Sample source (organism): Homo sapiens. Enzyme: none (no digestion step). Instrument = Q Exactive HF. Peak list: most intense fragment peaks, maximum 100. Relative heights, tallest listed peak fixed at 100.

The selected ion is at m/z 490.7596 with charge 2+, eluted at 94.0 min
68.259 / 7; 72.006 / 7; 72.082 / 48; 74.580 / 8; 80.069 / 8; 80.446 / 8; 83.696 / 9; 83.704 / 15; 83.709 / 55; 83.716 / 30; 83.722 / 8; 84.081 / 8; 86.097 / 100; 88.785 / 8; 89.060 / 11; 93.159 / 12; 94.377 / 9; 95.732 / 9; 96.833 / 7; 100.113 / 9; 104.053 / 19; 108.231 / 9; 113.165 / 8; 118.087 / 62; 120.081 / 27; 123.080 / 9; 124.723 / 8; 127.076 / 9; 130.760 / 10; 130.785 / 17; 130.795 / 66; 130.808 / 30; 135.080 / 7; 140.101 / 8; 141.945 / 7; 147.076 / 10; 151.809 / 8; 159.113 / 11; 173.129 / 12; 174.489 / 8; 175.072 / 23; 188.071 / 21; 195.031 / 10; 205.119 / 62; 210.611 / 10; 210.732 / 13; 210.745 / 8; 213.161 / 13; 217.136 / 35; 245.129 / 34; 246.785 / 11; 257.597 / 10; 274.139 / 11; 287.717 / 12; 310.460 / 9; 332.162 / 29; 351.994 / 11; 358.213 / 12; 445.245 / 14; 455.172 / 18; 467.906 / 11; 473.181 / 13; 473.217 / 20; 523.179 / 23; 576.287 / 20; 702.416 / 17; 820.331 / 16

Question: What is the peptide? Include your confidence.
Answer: MLSPFISSV (prob. 95%)

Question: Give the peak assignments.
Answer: 72.08 V immonium, 86.10 L/I immonium, 104.05 M immonium, 118.09 y1, 120.08 F immonium, 205.12 y2, 217.14 a2, 245.13 b2, 274.14 y3-H2O, 332.16 b3, 358.21 int. PFI, 445.25 int. LSPF, 576.29 b5

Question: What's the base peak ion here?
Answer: m/z 86.097 is identified as L/I immonium, representing the immonium ion of leucine or isoleucine.